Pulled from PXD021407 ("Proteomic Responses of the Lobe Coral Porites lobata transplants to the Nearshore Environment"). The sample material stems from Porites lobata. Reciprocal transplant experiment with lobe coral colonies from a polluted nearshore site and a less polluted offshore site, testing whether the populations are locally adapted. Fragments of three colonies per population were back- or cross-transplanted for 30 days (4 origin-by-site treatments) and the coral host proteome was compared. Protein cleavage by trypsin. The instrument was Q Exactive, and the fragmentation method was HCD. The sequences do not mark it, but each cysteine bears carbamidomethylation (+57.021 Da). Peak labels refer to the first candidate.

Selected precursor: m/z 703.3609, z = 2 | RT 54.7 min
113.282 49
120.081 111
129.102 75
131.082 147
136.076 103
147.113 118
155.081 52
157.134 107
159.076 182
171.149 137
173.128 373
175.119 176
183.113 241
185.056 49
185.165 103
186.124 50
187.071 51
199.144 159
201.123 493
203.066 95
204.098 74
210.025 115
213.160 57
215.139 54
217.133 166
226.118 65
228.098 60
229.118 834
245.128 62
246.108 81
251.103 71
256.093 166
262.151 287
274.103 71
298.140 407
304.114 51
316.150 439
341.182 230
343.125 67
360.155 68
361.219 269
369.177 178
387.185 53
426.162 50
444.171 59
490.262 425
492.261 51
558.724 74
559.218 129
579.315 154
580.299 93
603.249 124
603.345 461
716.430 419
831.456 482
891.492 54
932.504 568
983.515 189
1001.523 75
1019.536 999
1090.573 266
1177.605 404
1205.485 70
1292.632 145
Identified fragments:
175.119  y1
262.151  y2
361.219  y3
490.262  y4
603.345  y5
716.430  y6
831.456  y7
932.504  y8
1019.536  y9
1090.573  y10
1177.605  y11
1292.632  y12
229.118  b2
316.150  b3
387.185  b4
1001.523  y9-H2O
580.299  y11-H2O^2
298.140  b3-H2O
369.177  b4-H2O
201.123  a2
131.082  SA-CO internal
159.076  SA internal
185.056  DS-H2O internal
203.066  DS internal
228.098  SAS-H2O internal
246.108  SAS internal
256.093  DSA-H2O internal
274.103  DSA internal
304.114  STD internal
First choice: LDSASTDLLEVSR (confidence 99%)
Calculated mass: 1404.7096 Da
Cleavages seen: 12 of 12
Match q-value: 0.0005
Protein match: Calponin-homology (CH) domain-containing protein (PLOB_00033707, A0ABN8P0T3)
Precursor neutral mass: 1404.707 Da
Cleavage: one end was not made by the enzyme